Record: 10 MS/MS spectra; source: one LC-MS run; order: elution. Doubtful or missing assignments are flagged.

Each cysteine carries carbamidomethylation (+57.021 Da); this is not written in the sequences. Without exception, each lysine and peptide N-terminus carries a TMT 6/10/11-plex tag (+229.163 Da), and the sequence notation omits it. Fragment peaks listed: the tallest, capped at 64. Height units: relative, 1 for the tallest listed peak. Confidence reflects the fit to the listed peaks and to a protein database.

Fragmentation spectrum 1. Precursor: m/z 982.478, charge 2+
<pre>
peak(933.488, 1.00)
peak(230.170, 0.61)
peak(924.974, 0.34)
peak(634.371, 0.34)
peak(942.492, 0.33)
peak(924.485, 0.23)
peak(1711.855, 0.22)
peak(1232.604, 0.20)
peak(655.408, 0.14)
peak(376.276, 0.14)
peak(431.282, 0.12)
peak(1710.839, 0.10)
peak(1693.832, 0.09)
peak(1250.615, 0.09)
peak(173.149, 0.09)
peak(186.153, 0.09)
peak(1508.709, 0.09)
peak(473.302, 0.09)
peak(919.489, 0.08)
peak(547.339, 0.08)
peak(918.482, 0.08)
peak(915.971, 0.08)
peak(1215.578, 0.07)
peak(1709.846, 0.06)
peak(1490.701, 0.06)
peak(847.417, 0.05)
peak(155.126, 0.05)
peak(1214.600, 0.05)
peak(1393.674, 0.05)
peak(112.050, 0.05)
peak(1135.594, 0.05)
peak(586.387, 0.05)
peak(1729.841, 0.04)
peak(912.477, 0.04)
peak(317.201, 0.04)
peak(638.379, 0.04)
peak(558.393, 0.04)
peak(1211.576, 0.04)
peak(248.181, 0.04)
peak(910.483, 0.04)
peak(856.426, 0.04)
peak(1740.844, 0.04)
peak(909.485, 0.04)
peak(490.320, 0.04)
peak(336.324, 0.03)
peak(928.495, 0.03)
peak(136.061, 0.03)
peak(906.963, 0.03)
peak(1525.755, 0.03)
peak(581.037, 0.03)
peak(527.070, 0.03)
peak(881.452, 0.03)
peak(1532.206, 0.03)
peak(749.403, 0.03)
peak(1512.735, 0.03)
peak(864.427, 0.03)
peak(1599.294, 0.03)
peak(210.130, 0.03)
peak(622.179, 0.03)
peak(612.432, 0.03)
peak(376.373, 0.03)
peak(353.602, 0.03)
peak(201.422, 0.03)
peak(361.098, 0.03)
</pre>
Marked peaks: 376.276: y1 +K | 490.320: y2 +N | 547.339: y3 +G | 634.371: y4 +S | 749.403: y5 +D | 1211.576: y10 | 317.201: b1 +S | 473.302: b2 +R | 586.387: b3 +L | 1393.674: y12-H3PO4 | 655.408: b4-H3PO4 | 1232.604: b10-H3PO4 | 1490.701: b13-H3PO4 | 558.393: a3 | 933.488: precursor-H3PO4(2+) | 230.170: tag ion
Peptide: SRLS(+79.97)SSSSNDSGNK 85%
Mods: phosphorylation on S4
Calculated monoisotopic mass: 1962.9414 Da
Share of listed intensity explained: 47%
Source protein: Neuroblast differentiation-associated protein AHNAK (AHNAK, Q09666)
Order not shown by the fragments: S5-N9

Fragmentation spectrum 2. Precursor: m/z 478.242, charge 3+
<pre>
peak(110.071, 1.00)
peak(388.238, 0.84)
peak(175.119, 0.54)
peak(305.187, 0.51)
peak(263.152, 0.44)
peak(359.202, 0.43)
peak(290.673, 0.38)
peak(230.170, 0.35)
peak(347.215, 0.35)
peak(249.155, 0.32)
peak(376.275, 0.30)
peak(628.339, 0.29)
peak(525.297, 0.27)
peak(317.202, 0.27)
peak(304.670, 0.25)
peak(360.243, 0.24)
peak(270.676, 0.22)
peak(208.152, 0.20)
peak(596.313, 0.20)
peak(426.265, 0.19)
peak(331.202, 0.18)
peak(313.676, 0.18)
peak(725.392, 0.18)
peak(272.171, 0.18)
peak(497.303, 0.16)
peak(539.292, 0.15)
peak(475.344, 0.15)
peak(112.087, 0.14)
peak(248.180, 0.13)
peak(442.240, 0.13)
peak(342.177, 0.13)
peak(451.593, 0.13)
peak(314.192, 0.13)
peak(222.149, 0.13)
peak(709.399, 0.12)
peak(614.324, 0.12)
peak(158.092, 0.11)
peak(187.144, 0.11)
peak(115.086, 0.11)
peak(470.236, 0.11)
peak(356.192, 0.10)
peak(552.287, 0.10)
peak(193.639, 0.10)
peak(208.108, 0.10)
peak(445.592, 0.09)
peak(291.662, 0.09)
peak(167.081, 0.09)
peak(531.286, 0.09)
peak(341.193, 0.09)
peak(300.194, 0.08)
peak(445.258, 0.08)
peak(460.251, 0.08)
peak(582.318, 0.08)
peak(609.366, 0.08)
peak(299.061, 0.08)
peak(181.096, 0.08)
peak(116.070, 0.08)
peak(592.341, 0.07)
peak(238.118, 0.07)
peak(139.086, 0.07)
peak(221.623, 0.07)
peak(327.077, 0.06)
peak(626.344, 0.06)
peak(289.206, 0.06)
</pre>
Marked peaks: 175.119: y1 +R | 359.202: y3 +PS | 317.202: b1 +S | 388.238: b2 +A | 525.297: b3 +H | 263.152: b3(2+) | 626.344: b4 +T | 313.676: b4(2+) | 158.092: y1-NH3 | 341.193: y3-H2O | 342.177: y3-NH3 | 442.240: y4-H3PO4 | 221.623: y4-H3PO4(2+) | 539.292: y5-H3PO4 | 596.313: y6-H3PO4 | 709.399: y7-H3PO4 | 304.670: b4-H2O(2+) | 289.206: a1 | 360.243: a2 | 497.303: a3 | 110.071: imm(H) | 112.087: imm(R-NH3) | 230.170: tag ion
Peptide: SAHTLGPT(+79.97)PSR 99%
Mods: phosphorylation on T8
Calculated monoisotopic mass: 1431.7074 Da
Share of listed intensity explained: 51%
Source protein: Treacle protein (TCOF1, Q13428)
Order not shown by the fragments: L5-T8, P9-S10

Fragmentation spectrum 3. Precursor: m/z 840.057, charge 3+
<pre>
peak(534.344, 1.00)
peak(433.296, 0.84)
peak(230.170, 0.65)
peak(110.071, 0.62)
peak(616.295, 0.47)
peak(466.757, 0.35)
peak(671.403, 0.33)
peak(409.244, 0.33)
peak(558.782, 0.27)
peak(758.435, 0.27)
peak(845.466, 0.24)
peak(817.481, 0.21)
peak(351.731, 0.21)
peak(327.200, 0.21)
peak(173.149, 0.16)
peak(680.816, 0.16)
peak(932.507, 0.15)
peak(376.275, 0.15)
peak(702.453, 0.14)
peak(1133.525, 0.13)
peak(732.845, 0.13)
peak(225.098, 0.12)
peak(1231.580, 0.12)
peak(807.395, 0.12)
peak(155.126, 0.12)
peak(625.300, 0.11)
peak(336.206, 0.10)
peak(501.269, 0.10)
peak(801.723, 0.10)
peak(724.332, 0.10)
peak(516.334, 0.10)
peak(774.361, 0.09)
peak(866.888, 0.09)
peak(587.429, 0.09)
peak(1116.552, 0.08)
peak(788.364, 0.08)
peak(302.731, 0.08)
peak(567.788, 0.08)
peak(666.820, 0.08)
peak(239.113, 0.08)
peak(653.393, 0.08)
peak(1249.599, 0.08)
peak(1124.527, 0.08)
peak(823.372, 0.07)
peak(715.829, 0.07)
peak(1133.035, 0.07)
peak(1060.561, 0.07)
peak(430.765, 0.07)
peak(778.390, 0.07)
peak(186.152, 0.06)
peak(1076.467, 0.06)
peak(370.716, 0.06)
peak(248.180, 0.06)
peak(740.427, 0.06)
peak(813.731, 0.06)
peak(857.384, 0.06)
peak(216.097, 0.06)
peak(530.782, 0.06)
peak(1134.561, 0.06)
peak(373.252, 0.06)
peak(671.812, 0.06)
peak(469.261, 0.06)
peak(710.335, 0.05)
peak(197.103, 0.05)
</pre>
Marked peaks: 376.275: y1 +K | 433.296: y2 +G | 534.344: y3 +T | 671.403: y4 +H | 336.206: y4(2+) | 758.435: y5 +S | 845.466: y6 +S | 1060.561: y8 +SQ | 530.782: y8(2+) | 710.335: y11(2+) +DDE | 587.429: b1 +K | 702.453: b2 +D | 351.731: b2(2+) | 817.481: b3 +D | 409.244: b3(2+) | 932.507: b4 +D | 466.757: b4(2+) | 516.334: y3-H2O | 653.393: y4-H2O | 327.200: y4-H2O(2+) | 740.427: y5-H2O | 370.716: y5-H2O(2+) | 501.269: b5-H3PO4(2+) | 1116.552: b6-H3PO4 | 558.782: b6-H3PO4(2+) | 1231.580: b7-H3PO4 | 616.295: b7-H3PO4(2+) | 680.816: b8-H3PO4(2+) | 724.332: b9-H3PO4(2+) | 788.364: b10-H3PO4(2+) | 807.395: precursor-H3PO4(3+) | 197.103: int(SH-CO) | 216.097: int(SQ) | 225.098: int(SH) | 239.113: int(HT) | 110.071: imm(H) | 230.170: tag ion
Peptide: KDDDS(+79.97)DDESQSSHTGK 99%
Mods: phosphorylation on S5
Calculated monoisotopic mass: 2517.1477 Da
Share of listed intensity explained: 79%
Source protein: E3 UFM1-protein ligase 1 (UFL1, O94874)
Order not shown by the fragments: D6-E8, S9-Q10

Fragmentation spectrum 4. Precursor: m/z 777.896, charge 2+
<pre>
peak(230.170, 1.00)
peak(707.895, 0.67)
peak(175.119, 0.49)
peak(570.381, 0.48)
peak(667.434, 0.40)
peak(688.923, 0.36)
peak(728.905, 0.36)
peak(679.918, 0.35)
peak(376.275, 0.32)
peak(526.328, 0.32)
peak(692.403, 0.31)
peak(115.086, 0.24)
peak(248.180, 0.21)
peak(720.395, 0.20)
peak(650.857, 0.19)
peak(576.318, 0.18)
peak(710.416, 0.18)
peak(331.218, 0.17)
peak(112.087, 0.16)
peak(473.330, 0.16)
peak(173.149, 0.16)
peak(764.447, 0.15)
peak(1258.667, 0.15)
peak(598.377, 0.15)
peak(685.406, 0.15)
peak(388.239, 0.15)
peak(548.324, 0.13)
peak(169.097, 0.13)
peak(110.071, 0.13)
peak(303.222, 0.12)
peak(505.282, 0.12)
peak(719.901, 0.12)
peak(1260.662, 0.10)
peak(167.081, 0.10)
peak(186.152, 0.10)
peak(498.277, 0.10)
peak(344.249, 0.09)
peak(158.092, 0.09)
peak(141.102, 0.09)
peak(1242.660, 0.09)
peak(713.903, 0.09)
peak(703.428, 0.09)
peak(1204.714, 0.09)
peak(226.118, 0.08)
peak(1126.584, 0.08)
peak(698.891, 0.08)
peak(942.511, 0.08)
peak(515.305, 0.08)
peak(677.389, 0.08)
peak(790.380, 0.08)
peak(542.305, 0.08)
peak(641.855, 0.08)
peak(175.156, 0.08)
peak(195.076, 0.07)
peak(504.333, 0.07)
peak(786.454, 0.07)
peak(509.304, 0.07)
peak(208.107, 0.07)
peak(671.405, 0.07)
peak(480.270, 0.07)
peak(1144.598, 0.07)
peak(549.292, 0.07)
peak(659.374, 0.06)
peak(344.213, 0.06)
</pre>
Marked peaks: 175.119: y1 +R | 515.305: y4 +PSR | 331.218: b1 +T | 388.239: b2 +G | 598.377: b4 +PL | 685.406: b5 +S | 786.454: b6 +T | 158.092: y1-NH3 | 498.277: y4-NH3 | 942.511: b8-H3PO4 | 1126.584: b10-H3PO4 | 641.855: b11-H3PO4(2+) | 303.222: a1 | 570.381: a4 | 728.905: precursor-H3PO4(2+) | 112.087: imm(R-NH3) | 230.170: tag ion
Peptide: TGPLSTSS(+79.97)PSRR 75%; else TGPLSTS(+79.97)SPSRR 25%
Source protein: Structure-specific endonuclease subunit SLX4 (SLX4, Q8IY92)

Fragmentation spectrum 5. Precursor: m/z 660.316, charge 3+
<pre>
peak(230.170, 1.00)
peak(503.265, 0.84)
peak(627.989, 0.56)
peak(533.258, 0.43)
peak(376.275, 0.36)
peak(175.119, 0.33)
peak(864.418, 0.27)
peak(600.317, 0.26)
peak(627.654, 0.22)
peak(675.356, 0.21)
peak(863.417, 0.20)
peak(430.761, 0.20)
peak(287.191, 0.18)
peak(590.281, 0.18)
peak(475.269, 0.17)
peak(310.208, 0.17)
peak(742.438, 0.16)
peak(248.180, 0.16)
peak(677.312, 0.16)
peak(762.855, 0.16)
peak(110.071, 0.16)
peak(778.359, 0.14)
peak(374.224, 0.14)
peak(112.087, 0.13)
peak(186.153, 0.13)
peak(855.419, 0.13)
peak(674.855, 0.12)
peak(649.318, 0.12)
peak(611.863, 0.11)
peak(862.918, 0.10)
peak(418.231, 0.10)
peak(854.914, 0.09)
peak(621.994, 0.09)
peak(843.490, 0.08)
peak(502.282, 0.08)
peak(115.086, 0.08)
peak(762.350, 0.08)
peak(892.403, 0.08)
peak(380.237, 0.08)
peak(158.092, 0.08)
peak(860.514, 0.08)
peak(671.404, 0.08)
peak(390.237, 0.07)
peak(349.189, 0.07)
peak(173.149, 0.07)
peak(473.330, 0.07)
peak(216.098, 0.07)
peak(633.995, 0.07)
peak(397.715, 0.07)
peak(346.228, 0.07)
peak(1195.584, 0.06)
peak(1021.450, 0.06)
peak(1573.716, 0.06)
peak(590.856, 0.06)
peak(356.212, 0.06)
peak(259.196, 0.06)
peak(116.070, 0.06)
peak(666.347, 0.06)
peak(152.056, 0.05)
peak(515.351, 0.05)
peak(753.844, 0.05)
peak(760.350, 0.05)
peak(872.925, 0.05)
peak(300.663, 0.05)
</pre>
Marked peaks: 376.275: y1 +K | 310.208: y3(2+) +SR | 287.191: b1 +G | 418.231: b2 +M | 533.258: b3 +D | 590.281: b4 +G | 677.312: b5 +S | 778.359: b6 +T | 892.403: b7 +N | 1021.450: b8 +E | 515.351: y2-NH3 | 380.237: y5-H3PO4(2+) | 860.514: y6-H3PO4 | 430.761: y6-H3PO4(2+) | 674.855: y11-H3PO4(2+) | 760.350: b6-H2O | 259.196: a1 | 390.237: a2 | 649.318: a5 | 627.654: precursor-H3PO4(3+) | 112.087: imm(R-NH3) | 230.170: tag ion
Peptide: GMDGSTNETAS(+79.97)SRK 80%; else GMDGSTNETASS(+79.97)RK 10%
Source protein: RRP15-like protein (RRP15, Q9Y3B9)

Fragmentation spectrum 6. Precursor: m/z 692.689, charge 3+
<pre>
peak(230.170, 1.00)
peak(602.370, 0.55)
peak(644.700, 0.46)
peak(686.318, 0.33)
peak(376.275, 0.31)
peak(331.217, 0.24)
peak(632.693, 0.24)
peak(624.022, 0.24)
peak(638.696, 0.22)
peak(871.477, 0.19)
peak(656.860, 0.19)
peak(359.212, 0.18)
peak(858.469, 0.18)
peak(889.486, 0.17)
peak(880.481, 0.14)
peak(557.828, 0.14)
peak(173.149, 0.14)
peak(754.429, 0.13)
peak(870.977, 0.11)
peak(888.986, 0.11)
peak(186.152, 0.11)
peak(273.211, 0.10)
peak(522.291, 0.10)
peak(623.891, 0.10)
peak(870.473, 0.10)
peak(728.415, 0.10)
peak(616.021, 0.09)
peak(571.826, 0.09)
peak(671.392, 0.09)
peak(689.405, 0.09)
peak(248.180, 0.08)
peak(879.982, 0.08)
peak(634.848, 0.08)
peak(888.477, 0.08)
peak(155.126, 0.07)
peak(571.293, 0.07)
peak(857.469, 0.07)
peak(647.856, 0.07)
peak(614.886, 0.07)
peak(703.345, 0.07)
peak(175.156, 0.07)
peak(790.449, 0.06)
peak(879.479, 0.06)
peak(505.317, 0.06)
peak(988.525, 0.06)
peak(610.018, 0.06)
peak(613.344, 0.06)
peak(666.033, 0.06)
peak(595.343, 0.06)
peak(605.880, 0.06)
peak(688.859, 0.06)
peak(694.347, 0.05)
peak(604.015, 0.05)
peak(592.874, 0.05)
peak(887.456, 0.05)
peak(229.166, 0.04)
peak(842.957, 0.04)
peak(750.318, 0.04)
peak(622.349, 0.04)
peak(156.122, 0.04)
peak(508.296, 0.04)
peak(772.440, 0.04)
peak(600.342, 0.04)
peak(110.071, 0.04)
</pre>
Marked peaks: 376.275: y1 +K | 505.317: y2 +E | 602.370: y3 +P | 359.212: b1 +E | 750.318: b4 +M(+15.99)ED | 671.392: y4-H3PO4 | 772.440: y5-H3PO4 | 614.886: y7-H3PO4(2+) | 571.293: b3-CH4SO | 686.318: b4-CH4SO | 688.859: b8-H3PO4(2+) | 331.217: a1 | 230.170: tag ion
Peptide: EM(+15.99)EDKVTS(+79.97)PEK 55%; else EM(+15.99)EDKVT(+79.97)SPEK 40%
Source protein: cAMP-regulated phosphoprotein 19 (ARPP19, P56211)

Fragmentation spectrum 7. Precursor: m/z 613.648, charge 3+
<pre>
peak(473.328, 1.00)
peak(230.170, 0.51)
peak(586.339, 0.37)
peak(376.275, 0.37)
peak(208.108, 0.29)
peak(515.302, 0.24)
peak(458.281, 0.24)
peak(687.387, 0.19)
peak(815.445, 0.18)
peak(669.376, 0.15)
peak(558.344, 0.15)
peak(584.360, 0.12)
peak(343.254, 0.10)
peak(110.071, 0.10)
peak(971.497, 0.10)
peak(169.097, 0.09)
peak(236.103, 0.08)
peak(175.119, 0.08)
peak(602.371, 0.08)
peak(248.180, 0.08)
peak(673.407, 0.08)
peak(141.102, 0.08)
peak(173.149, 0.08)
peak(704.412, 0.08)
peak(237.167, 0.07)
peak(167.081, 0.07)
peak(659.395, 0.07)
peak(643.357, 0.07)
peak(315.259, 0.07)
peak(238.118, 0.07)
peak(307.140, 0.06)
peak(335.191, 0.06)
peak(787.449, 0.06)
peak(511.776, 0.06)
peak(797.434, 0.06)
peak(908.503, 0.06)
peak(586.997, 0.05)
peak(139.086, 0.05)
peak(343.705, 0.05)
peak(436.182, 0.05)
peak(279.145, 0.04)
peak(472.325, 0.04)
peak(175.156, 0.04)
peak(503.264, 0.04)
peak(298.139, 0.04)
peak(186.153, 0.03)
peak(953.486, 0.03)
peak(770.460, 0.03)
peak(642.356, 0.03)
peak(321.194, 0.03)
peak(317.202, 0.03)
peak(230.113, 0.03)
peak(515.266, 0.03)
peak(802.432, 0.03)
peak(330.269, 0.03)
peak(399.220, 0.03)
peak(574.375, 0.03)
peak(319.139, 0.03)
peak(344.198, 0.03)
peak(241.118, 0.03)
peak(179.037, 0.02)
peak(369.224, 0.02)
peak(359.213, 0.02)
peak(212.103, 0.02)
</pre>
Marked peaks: 376.275: y1 +K | 473.328: y2 +P | 237.167: y2(2+) | 602.371: y3 +E | 673.407: y4 +A | 770.460: y5 +P | 343.254: b1 +I | 458.281: b2 +D | 515.302: b3 +G | 586.339: b4 +A | 687.387: b5 +T | 815.445: b6 +Q | 584.360: y3-H2O | 669.376: b5-H2O | 797.434: b6-H2O | 971.497: b8-H3PO4 | 315.259: a1 | 558.344: a4 | 659.395: a5 | 787.449: a6 | 141.102: int(PA-CO) | 169.097: int(PA) | 212.103: int(TQ-H2O) | 230.113: int(TQ) | 298.139: int(PAE) | 230.170: tag ion
Peptide: IDGATQSS(+79.97)PAEPK 85%; else IDGATQS(+79.97)SPAEPK 15%
Mods: phosphorylation on S8
Calculated monoisotopic mass: 1837.9229 Da
Share of listed intensity explained: 69%
Source protein: Leucine-rich repeat flightless-interacting protein 1 (LRRFIP1, Q32MZ4)
Order not shown by the fragments: S7-S8

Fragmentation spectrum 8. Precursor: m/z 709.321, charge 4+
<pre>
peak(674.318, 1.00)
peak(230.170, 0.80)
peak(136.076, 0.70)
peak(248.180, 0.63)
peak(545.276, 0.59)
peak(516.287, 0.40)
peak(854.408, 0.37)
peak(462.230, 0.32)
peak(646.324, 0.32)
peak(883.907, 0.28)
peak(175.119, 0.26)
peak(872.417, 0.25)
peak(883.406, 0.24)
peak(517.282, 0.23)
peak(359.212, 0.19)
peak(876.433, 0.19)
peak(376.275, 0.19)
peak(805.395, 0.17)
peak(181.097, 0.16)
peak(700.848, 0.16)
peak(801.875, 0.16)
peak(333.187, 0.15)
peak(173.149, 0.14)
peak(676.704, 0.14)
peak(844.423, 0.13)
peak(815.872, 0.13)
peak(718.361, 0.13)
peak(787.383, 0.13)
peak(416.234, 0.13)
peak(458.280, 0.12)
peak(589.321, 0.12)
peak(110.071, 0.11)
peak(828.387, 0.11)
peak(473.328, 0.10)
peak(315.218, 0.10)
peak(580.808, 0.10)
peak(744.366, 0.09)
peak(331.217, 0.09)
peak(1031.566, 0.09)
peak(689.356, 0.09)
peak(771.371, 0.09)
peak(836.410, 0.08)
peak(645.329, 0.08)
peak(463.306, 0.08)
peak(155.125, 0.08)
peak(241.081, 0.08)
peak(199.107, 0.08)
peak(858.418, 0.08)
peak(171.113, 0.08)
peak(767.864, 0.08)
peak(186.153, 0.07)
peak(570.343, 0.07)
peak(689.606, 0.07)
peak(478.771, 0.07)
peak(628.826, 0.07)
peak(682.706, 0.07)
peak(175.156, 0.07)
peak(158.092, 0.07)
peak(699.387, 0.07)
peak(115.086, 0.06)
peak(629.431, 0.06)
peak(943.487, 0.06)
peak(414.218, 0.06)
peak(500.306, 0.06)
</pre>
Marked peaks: 175.119: y1 +R | 333.187: y3 +SA | 462.230: y4 +E | 1031.566: y7 +PKD | 516.287: y7(2+) | 580.808: y8(2+) +E | 645.329: y9(2+) +E | 359.212: b1 +E | 416.234: b2 +G | 545.276: b3 +E | 674.318: b4 +E | 771.371: b5 +P | 872.417: b6 +T | 158.092: y1-NH3 | 700.848: y10-H2O(2+) | 801.875: y12-H3PO4(2+) | 883.406: y13-H3PO4(2+) | 854.408: b6-H2O | 331.217: a1 | 517.282: a3 | 646.324: a4 | 844.423: a6 | 171.113: int(PT-CO) | 181.097: int(PT-H2O) | 199.107: int(PT) | 570.343: int(PKD) | 699.387: int(EPKD) | 136.076: imm(Y) | 230.170: tag ion | 883.907: y13-H3PO4(2+) isotope
Peptide: EGEEPTVYS(+79.97)DEEEPKDESAR 98%
Mods: phosphorylation on S9
Calculated monoisotopic mass: 2833.2585 Da
Share of listed intensity explained: 66%
Source protein: Membrane-associated progesterone receptor component 1 (PGRMC1, O00264)
Order not shown by the fragments: V7-E11, P14-D16, S18-A19

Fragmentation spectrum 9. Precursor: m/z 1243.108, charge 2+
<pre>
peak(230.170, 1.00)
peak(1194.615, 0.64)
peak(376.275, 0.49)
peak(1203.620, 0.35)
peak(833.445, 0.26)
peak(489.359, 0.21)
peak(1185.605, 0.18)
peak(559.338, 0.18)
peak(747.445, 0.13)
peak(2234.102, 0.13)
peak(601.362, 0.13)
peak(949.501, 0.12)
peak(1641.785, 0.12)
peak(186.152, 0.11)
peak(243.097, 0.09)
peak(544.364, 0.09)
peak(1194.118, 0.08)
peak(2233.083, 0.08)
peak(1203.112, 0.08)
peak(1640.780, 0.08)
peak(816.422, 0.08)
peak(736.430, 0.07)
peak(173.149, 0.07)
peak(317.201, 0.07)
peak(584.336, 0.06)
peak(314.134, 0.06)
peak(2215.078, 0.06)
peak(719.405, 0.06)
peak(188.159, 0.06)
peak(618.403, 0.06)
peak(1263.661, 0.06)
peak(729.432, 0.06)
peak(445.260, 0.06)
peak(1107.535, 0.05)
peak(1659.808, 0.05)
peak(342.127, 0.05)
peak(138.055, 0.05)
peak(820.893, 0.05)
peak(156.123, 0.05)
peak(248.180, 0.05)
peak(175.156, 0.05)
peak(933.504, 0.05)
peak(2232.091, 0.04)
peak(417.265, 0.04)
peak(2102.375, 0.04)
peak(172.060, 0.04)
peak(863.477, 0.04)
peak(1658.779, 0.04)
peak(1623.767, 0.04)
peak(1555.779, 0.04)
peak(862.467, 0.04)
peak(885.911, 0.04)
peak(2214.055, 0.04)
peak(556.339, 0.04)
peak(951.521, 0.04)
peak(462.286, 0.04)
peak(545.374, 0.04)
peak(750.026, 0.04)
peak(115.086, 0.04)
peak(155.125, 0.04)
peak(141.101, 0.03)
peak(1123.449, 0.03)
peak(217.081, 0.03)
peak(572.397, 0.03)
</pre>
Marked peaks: 376.275: y1 +K | 489.359: y2 +L | 618.403: y3 +E | 747.445: y4 +E | 862.467: y5 +D | 949.501: y6 +S | 1263.661: y10 | 317.201: b1 +S | 445.260: b2 +Q | 601.362: b3 +R | 729.432: y4-H2O | 584.336: b3-NH3 | 833.445: b5-H3PO4 | 1640.780: b14-H3PO4 | 820.893: b14-H3PO4(2+) | 417.265: a2 | 1194.118: precursor-H3PO4(2+) | 230.170: tag ion | 863.477: y5 isotope | 1641.785: b14-H3PO4 isotope
Peptide: SQRYS(+79.97)GAYGASVSDEELK 98%
Mods: phosphorylation on S5
Calculated monoisotopic mass: 2484.1939 Da
Share of listed intensity explained: 47%
Source protein: MICOS complex subunit MIC19 (CHCHD3, Q9NX63)
Order not shown by the fragments: Y4-Y8, G9-V12

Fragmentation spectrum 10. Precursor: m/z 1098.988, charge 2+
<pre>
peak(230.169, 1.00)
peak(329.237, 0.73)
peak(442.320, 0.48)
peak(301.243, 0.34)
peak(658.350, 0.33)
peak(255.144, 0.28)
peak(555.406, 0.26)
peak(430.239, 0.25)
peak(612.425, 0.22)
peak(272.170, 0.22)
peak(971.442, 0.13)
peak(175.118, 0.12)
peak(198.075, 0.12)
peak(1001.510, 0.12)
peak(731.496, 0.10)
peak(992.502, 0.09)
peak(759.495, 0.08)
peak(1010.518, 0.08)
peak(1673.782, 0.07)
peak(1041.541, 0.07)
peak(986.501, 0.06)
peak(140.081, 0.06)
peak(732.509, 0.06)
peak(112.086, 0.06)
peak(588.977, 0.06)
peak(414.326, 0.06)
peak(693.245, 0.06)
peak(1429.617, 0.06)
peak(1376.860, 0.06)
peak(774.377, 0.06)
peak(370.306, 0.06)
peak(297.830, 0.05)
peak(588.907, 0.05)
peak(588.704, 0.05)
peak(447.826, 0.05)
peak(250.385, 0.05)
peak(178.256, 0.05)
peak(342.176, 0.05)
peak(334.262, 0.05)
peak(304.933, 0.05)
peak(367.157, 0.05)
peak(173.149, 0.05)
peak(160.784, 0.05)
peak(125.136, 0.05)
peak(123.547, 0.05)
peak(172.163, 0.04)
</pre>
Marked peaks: 175.118: y1 +R | 272.170: y2 +P | 430.239: y4 +AS | 658.350: y6 +VE | 329.237: b1 +V | 442.320: b2 +L | 555.406: b3 +L | 612.425: b4 +G | 759.495: b5 +F | 255.144: y2-NH3 | 342.176: y3-NH3 | 971.442: y9-H3PO4 | 301.243: a1 | 414.326: a2 | 731.496: a5 | 112.086: imm(R-NH3) | 230.169: tag ion
Peptide: VLLGFS(+79.97)SDES(+79.97)DVEASPR 50%; else VLLGFSS(+79.97)DES(+79.97)DVEASPR 35%; else VLLGFS(+79.97)S(+79.97)DESDVEASPR 10%
Source protein: Inner nuclear membrane protein Man1 (LEMD3, Q9Y2U8)

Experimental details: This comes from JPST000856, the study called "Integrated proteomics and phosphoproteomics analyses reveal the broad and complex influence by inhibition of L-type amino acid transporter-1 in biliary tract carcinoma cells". Organism(s): Homo sapiens. The sample: strain: HuCCT1; material: biliary tract cancer cells; extract: IMAC phosphopeptide enrichment. Digestion enzyme: trypsin. These spectra were measured on Q Exactive.